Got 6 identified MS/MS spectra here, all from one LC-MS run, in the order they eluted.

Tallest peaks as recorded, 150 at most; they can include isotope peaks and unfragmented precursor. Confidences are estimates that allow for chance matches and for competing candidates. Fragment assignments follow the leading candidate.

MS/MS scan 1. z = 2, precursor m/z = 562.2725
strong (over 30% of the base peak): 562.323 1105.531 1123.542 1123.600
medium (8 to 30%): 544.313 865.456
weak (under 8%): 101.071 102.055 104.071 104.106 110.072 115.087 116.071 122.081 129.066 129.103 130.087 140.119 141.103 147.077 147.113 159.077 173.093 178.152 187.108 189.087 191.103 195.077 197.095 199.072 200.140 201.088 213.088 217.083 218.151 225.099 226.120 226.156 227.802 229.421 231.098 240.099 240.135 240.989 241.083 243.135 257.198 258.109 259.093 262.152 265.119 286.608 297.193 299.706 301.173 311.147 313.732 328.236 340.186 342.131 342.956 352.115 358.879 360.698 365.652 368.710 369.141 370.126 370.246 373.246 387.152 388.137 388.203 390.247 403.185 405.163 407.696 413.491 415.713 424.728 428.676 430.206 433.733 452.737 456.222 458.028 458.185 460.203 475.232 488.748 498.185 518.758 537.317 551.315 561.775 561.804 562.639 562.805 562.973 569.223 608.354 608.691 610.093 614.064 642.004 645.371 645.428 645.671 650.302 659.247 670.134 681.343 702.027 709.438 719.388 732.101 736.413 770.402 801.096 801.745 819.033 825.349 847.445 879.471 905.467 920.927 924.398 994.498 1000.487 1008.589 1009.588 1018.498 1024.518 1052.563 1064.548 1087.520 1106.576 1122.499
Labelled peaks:
y2 262.152
y3 390.247
y4 537.317
y5 608.354
y6 736.413
y6^2 368.710
y7 865.456
y8 994.498
b2 259.093
b3 388.137
b8 1018.498
y6-NH3 719.388
y7-H2O 847.445
y8-H2O^2 488.748
b2-H2O 241.083
b3-H2O 370.126
b4-H2O 498.185
b5-H2O 569.223
b8-H2O 1000.487
a1 102.055
a2 231.098
precursor 1123.542
int(EEQ-H2O) 369.141
int(EEQ) 387.152
immonium Q 101.071
Hits:
  EEEQAFKRS, confident, 99%
Matched intensity: 30%
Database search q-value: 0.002
From protein: Heterogeneous nuclear ribonucleoprotein K (HNRNPK, P61978)

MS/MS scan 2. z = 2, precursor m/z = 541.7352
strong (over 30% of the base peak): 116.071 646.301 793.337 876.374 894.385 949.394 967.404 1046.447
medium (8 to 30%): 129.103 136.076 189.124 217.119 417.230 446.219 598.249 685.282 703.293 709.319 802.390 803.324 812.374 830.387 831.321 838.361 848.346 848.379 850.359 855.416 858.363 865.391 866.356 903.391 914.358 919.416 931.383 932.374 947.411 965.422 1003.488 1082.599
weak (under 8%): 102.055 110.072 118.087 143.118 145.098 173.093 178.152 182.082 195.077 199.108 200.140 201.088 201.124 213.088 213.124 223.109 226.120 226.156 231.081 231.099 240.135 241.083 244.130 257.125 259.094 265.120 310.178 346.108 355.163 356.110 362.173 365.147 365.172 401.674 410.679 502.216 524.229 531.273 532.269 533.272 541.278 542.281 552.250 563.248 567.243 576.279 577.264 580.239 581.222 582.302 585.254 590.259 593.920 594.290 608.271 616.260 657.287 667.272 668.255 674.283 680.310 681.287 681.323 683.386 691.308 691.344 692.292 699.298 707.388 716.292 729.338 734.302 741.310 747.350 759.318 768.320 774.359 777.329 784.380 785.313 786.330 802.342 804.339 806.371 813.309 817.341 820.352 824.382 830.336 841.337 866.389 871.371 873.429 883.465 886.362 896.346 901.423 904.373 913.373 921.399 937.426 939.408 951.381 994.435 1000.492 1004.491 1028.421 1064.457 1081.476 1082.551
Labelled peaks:
y1 116.071
y2 217.119
y7 824.382
b2 259.094
b4 502.216
b5 616.260
b6 703.293
b7 866.356
b8 967.404
y2-H2O 199.108
y3-H2O 362.173
y5-H2O 563.248
y6-H2O 691.344
y7-H2O 806.371
b2-H2O 241.083
b3-H2O 356.110
b5-H2O 598.249
b6-H2O 685.282
b7-H2O 848.346
b8-H2O 949.394
a1 102.055
a2 231.099
a7 838.361
a8 939.408
int(NSY) 365.147
immonium Y 136.076
Hits:
  EEDKNSYTP, confident, 99%
Matched intensity: 29%
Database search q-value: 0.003

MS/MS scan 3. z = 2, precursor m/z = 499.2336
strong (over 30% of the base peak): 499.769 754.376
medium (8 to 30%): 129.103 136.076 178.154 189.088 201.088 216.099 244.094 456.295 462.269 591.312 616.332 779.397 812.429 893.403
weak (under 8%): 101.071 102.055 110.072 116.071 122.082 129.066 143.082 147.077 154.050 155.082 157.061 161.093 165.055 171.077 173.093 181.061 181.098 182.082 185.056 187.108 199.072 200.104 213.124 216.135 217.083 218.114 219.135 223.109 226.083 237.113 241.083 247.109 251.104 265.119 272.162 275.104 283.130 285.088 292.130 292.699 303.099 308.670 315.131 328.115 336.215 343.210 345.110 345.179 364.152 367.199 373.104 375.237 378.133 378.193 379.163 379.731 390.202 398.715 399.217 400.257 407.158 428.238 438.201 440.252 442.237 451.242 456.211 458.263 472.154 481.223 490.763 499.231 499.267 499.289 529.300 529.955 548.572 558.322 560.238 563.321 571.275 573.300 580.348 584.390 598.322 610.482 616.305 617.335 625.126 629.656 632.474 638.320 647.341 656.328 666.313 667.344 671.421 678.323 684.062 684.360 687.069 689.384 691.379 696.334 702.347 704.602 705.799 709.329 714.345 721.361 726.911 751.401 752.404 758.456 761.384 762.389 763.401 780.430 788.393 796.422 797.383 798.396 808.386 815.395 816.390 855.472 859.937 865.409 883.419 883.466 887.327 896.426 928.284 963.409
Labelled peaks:
y2 219.135
y3 375.237
y4 462.269
y5 591.312
y6 754.376
y7 883.419
b2 244.094
b3 407.158
y5-H2O 573.300
y7-H2O 865.409
b2-H2O 226.083
a2 216.099
a3 379.163
precursor^2 499.231
immonium E 102.055
immonium Y 136.076
Hits:
  NEYESRSL, confident, 99%
Matched intensity: 24%
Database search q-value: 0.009
From protein: Oxysterol-binding protein-related protein 9 (OSBPL9, Q96SU4)

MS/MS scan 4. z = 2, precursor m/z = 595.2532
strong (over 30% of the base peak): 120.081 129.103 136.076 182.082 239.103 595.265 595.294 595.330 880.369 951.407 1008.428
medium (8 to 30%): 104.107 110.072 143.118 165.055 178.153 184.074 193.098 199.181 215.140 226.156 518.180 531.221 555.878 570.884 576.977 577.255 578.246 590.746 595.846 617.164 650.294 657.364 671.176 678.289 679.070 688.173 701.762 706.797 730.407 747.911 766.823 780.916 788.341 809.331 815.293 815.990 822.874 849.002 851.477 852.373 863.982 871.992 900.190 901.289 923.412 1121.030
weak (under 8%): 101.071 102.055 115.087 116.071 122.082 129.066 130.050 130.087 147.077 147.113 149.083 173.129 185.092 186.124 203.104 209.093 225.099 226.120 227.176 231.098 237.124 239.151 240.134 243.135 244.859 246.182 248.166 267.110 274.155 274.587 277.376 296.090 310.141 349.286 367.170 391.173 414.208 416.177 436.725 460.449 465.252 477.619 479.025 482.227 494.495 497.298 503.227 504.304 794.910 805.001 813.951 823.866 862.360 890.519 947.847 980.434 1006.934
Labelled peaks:
y1 182.082
y2 239.103
y3 310.141
b4 531.221
b5 678.289
b6 809.331
b7 880.369
b8 951.407
b9 1008.428
b7-H2O 862.360
a2 237.124
a4 503.227
a5 650.294
a7 852.373
a8 923.412
a9 980.434
int(HFM) 416.177
immonium E 102.055
immonium H 110.072
immonium F 120.081
immonium Y 136.076
Hits:
  YTEHFMAAGY, confident, 99%
Matched intensity: 35%
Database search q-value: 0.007
From protein: Ephrin type-A receptor 2 (EPHA2, P29317)

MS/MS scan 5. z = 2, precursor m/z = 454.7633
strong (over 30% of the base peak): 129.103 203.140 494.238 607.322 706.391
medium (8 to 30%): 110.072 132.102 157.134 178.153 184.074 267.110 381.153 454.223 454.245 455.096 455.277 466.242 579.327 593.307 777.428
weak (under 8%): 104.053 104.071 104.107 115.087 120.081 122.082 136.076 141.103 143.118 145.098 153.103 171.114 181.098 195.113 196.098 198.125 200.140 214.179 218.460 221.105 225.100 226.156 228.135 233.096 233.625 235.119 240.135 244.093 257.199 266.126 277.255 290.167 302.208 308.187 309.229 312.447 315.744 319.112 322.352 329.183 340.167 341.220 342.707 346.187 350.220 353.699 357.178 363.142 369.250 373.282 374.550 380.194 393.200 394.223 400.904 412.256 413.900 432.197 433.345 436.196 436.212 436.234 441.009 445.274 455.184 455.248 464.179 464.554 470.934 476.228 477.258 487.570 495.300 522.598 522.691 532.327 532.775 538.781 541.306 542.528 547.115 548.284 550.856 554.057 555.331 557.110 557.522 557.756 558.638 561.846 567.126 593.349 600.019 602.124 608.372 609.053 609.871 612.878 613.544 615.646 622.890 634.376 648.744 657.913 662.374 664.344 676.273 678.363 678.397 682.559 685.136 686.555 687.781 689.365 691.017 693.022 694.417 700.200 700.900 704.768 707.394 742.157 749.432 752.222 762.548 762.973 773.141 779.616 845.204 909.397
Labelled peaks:
y1 132.102
y2 203.140
y3 302.208
b2 267.110
b3 381.153
b4 494.238
b5 607.322
b6 706.391
b6^2 353.699
b7 777.428
b3-H2O 363.142
b4-H2O 476.228
b6-NH3 689.365
a4 466.242
a5 579.327
a6 678.397
a7 749.432
int(VA-CO) 143.118
int(VA) 171.114
int(NI-CO) 200.140
int(NI) 228.135
int(EN) 244.093
int(NII) 341.220
int(ENI) 357.178
immonium H 110.072
b6 iso1 707.394
Hits:
  HENIIVAI, confident, 99%
Matched intensity: 57%
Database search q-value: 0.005
From protein: C-Maf-inducing protein (CMIP, Q8IY22)

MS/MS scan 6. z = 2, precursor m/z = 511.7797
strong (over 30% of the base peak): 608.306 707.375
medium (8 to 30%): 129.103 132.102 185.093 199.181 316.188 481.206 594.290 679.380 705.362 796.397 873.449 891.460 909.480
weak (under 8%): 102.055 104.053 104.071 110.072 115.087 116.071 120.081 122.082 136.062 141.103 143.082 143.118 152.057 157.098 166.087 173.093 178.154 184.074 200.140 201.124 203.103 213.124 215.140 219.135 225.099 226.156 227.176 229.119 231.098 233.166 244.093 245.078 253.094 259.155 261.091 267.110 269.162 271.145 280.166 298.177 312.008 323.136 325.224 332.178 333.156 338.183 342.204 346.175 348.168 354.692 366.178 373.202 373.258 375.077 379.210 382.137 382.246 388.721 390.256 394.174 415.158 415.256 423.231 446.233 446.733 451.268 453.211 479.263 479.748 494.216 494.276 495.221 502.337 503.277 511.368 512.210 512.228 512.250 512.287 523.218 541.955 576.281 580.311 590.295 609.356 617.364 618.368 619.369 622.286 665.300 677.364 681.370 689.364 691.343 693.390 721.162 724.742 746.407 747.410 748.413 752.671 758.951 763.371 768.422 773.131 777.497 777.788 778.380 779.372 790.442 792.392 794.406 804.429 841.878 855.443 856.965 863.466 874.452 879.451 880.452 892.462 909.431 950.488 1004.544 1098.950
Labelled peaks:
y1 132.102
y2 219.135
y3 316.188
y4 415.256
y8 909.480
b2 227.176
b3 342.204
b4 479.263
b5 608.306
b6 707.375
b7 804.429
b8 891.460
b8^2 446.233
y2-H2O 201.124
y3-H2O 298.177
y6-H2O^2 332.178
y7-H2O 778.380
b5-H2O 590.295
b6-H2O 689.364
b8-H2O 873.449
a2 199.181
a4 451.268
a5 580.311
a6 679.380
a8 863.466
int(PS-CO) 157.098
int(PS) 185.093
int(DH-CO) 225.099
int(LD) 229.119
int(DH) 253.094
int(HE) 267.110
int(LDH) 366.178
int(DHE) 382.137
int(DHEV) 481.206
int(LDHE) 495.221
immonium E 102.055
immonium H 110.072
b8-H2O iso1 874.452
b8 iso1 892.462
Hits:
  ILDHEVPSL, confident, 99%
Matched intensity: 64%
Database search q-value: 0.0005
From protein: Fanconi anemia core complex-associated protein 20 (FAAP20, Q6NZ36)

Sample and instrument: Organism: Homo sapiens. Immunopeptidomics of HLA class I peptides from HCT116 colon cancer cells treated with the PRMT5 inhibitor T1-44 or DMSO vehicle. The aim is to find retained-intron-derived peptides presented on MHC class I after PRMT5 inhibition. The peptides under study were measured in the absence of a protease digestion step. The instrument used was Orbitrap Fusion Lumos.